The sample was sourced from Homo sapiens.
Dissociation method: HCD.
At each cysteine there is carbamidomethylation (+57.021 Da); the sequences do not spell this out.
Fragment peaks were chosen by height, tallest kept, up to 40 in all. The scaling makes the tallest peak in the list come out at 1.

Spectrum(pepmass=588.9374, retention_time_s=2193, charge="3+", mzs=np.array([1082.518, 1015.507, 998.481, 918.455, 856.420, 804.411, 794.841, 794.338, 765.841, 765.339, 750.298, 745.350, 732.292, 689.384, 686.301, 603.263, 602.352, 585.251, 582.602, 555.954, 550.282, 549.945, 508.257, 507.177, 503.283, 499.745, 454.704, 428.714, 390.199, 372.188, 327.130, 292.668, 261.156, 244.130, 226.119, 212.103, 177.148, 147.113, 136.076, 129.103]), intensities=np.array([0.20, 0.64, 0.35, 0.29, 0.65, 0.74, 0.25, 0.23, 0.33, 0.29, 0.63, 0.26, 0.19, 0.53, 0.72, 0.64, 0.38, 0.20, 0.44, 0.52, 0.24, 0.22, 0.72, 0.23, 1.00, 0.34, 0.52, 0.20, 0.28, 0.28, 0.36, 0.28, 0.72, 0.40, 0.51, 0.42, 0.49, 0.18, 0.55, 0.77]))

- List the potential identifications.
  {"DKTEEM(ox)PNDSVLENK": "99%"}

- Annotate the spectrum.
  129.103 (y1-H2O), 147.113 (y1), 212.103 (internal PN), 226.119 (b2-H2O), 244.130 (b2), 261.156 (y2), 327.130 (internal PND), 372.188 (y3-H2O), 390.199 (y3), 499.745 (y9-NH3 2+), 503.283 (y4), 507.177 (internal TEEM(ox)), 508.257 (y9 2+), 585.251 (b5-H2O), 602.352 (y5), 603.263 (b5), 686.301 (b6-CH4SO), 689.384 (y6), 732.292 (b6-H2O), 750.298 (b6), 804.411 (y7), 918.455 (y8), 998.481 (y9-NH3), 1015.507 (y9)

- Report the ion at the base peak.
  The ion y4 gives the peak at m/z 503.283; it corresponds to the last 4 residues (LENK), charge 1+.